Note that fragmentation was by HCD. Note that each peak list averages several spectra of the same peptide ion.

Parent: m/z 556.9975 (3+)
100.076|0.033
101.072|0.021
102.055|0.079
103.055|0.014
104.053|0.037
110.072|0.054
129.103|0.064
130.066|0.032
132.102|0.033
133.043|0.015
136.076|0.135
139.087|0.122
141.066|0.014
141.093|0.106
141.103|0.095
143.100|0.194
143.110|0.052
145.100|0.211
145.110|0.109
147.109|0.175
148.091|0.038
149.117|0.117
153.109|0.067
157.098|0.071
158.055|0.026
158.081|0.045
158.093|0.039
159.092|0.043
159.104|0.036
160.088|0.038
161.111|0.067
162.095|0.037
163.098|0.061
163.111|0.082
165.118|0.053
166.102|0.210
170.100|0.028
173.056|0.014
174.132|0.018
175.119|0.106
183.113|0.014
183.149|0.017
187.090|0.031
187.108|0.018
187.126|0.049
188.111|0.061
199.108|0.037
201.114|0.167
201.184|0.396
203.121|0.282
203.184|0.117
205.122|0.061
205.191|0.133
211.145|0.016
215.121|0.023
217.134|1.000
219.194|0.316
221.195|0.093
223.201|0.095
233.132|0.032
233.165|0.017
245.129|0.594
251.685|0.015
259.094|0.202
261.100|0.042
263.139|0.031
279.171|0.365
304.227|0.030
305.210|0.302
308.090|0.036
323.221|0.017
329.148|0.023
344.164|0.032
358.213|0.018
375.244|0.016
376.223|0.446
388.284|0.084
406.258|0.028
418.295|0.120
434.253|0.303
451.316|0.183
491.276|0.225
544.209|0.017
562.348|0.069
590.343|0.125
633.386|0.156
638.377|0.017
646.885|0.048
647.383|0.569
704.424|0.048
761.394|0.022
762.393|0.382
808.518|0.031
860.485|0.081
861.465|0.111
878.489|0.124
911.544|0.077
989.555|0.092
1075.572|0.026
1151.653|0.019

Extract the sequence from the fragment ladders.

The precursor at m/z 556.9975, charge 3+, has a neutral mass of 1667.971 Da.

y ions, from the C-terminus, starting at water plus a proton (19.018):
y1 132.102: +113.084 = L/I
y2 279.171: +147.069 = F
y3 376.223: +97.052 = P
y4 808.518: +432.295 = K(+304.21)
MH+ - last y ion: 860.46 = a gap of unknown composition

b ladder, starting at 1.007 for a proton, read from the N-terminus:
b1 434.253: +433.246 = E with the terminal +304.21
b2 491.276: +57.023 = G
b3 590.343: +99.067 = V
b5 762.393: +172.050 = a gap, perhaps D + G
b6 861.465: +99.072 = V

These singly charged ions give only part of the sequence: [iTRAQ8plex]-EGV{172.050}VK[iTRAQ8plex]PFL. Leu and Ile weigh the same, so both are written L.

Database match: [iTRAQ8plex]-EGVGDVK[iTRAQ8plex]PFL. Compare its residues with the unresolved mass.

GD weighs 172.048, for the gap of 172.050.
Whole peptide: calculated 1667.971 Da, measured 1667.971.

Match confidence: near certain, 99%
Fragment assignments:
| m/z | ion |
|---|---|
| 132.102 | y1 |
| 279.171 | y2 |
| 376.223 | y3 |
| 808.518 | y4 |
| 434.253 | b1 |
| 491.276 | b2 |
| 590.343 | b3 |
| 762.393 | b5 |
| 861.465 | b6 |
| 358.213 | y3-H2O |
| 638.377 | b7-H2O++ |
| 406.258 | a1 |
| 562.348 | a3 |
| 329.148 | internal GVGD |
| 704.424 | internal GDVK[iTRAQ8plex] |
| 102.055 | imm. E |
| 305.210 | cleaved tag |